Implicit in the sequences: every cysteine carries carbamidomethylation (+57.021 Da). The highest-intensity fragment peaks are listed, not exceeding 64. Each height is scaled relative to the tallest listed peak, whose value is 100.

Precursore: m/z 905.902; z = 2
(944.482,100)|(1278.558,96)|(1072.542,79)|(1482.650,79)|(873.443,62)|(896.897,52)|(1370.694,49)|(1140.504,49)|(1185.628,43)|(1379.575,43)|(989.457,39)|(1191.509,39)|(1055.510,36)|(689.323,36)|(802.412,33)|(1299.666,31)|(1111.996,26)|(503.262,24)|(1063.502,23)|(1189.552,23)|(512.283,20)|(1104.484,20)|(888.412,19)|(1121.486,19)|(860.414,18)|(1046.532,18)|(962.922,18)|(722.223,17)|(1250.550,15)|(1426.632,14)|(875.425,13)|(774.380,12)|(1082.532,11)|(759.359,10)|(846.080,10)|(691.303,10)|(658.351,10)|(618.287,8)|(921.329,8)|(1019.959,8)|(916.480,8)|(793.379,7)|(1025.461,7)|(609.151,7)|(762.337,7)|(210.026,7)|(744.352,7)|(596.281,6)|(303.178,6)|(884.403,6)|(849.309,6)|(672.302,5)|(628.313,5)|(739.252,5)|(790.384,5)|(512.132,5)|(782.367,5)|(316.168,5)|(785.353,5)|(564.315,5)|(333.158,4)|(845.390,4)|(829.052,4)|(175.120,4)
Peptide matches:
#1 GFQVEEMDLAASDENR: confident
Modifications: none; Molecular formula: C74H115N21O30S; Monoisotopic mass: 1809.7839 Da; Matched intensity: 21%; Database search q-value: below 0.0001; Precursor neutral mass: 1809.789 Da; Order not shown by the fragments: G1-Q3, M7-D8, A11-S12, D13-N15
Interpreted peaks: 175.120 y1; 691.303 y6; 762.337 y7; 875.425 y8; 1121.486 y10; 1250.550 y11; 1379.575 y12; 333.158 b3; 1278.558 b12; 1104.484 y10-NH3; 672.302 b6-H2O; 896.897 parent-H2O++

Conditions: The study covers Homo sapiens and Toxoplasma gondii RH. Sample details: strain: RH AP2XII-1 mAID / AP2XI-2 mAID; material: infected human foreskin fibroblast cells; genotype: AP2XII-1 and AP2XI-2 conditional double knockdown (auxin-inducible degron); treatment: indole-3-acetic acid (AP2 depletion); time: 48 h; medium: DMEM with 10% fetal bovine serum. Peptides were generated by digestion with trypsin. Instrument of acquisition: Q Exactive HF.